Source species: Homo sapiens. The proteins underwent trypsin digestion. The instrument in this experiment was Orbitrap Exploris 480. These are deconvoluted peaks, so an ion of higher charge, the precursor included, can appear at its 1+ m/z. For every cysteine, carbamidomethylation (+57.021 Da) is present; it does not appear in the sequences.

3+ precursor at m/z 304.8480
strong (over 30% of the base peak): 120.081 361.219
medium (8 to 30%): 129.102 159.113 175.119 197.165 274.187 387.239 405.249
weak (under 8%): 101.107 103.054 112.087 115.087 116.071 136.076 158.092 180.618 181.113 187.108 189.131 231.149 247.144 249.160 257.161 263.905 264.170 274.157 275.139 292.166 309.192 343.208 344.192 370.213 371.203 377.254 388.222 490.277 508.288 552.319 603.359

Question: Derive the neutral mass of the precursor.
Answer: The m/z less the proton mass (1.00728), all multiplied by 3, is 911.522 Da.

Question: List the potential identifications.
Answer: KYIFSVR
Posterior probability: 99%

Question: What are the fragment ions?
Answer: a1 at 101.11, Imm-R-17 at 112.09, Imm-F at 120.08, Imm-Y at 136.08, y1-17 at 158.09, internal-SV-28 at 159.11, y1 at 175.12, y3^2 at 181.11, internal-SV at 187.11, y2-17 at 257.16, a2 at 264.17, b2-18 at 274.16, y2 at 274.19, b2-17 at 275.14, b2 at 292.17, y3-18 at 343.21, y3-17 at 344.19, y3 at 361.22, a3 at 377.25, b3-18 at 387.24, b3-17 at 388.22, b3 at 405.25, y4-18 at 490.28, y4 at 508.29, b4 at 552.32, y5-18 at 603.36

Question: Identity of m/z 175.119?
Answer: The ion y1 gives the peak at m/z 175.119; it corresponds to the last residue (R), charge 1+.

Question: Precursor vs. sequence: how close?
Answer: The calculated m/z is 304.8482, so the error is -0.8 ppm.

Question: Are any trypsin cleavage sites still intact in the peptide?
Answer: missed=1; after K1.